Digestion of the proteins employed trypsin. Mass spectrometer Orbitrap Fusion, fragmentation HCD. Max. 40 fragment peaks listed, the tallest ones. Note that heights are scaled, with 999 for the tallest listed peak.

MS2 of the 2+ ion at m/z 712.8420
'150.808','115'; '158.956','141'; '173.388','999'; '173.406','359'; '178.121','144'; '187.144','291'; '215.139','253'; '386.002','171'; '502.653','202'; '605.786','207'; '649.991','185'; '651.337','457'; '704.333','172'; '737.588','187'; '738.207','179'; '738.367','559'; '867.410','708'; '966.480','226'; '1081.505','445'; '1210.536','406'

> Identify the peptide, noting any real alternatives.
{"TLEDVESPNAGHR": "almost certain, 99%"}

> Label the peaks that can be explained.
867.410 [y8], 738.367 [y7], 651.337 [y6], 1081.505 [y10], 1210.536 [y11], 187.144 [a2], 215.139 [b2], 966.480 [y9], 704.333 [parent-NH3++]